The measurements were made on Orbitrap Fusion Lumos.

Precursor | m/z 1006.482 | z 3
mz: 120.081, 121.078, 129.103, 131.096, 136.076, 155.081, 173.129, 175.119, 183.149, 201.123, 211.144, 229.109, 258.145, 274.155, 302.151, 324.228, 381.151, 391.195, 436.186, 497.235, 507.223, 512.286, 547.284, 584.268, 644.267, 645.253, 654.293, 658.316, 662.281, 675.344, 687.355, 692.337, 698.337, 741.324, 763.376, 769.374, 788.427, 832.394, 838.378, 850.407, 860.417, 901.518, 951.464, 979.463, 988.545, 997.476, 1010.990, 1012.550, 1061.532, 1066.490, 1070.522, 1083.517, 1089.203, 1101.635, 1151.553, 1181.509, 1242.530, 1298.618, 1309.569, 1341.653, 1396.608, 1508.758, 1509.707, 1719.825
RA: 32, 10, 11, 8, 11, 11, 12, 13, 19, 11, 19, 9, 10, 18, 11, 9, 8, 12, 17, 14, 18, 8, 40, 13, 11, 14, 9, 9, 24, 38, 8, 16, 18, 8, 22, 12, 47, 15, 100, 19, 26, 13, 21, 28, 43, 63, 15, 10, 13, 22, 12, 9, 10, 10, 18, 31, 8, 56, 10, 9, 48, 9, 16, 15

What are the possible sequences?
- HENPTLASFPGFPLLSQDDLPSFAC[Carbamidomethyl]EK [0.99]

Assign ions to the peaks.
120.081: F immonium, 129.103: y1-H2O, 155.081: int PG, 173.129: int LS-CO, 183.149: int PL-CO, 201.123: int LS, 211.144: int PL, 258.145: y2-H2O, 302.151: int FPG, 324.228: int PLL, 381.151: b3, 436.186: y3, 507.223: y4, 512.286: int PGFPL, 654.293: y5, 692.337: b6, 698.337: b13^2, 741.324: y6, 763.376: b7, 832.394: b8-H2O, 838.378: y7, 850.407: b8, 860.417: y15^2, 951.464: y8, 979.463: b9-H2O, 997.476: b9, 1010.990: y18^2, 1066.490: y9, 1151.553: b11, 1181.509: y10, 1298.618: b12, 1309.569: y11, 1396.608: y12, 1508.758: b14, 1719.825: y15

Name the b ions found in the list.
b3, b6, b7, b8, b9, b11, b12, b13 and b14.